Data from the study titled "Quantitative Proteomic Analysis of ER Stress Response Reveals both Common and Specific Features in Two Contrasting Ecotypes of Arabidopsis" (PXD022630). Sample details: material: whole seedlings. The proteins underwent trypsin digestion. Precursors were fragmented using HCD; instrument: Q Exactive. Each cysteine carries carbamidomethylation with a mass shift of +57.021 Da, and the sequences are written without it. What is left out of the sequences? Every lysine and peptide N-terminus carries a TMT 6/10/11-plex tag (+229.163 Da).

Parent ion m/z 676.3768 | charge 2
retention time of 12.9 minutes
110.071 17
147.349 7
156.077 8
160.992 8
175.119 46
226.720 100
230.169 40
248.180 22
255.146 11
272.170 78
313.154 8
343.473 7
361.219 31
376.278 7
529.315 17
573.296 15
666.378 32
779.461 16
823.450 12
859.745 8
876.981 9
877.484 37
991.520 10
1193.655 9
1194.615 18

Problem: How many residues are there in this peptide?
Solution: 10 residues in total.

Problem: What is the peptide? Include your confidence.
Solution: GLEHIPDSVR
Certainty: 0.99
Other possibilities: none close

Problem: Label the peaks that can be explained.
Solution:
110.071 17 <imm. H>
147.349 7 <unknown>
156.077 8 <unknown>
160.992 8 <unknown>
175.119 46 <y1>
226.720 100 <unknown>
230.169 40 <intact tag>
248.180 22 <unknown>
255.146 11 <unknown>
272.170 78 <unknown>
313.154 8 <unknown>
343.473 7 <unknown>
361.219 31 <y3>
376.278 7 <unknown>
529.315 17 <b3>
573.296 15 <y5>
666.378 32 <b4>
779.461 16 <b5>
823.450 12 <y7>
859.745 8 <unknown>
876.981 9 <unknown>
877.484 37 <unknown>
991.520 10 <unknown>
1193.655 9 <unknown>
1194.615 18 <unknown>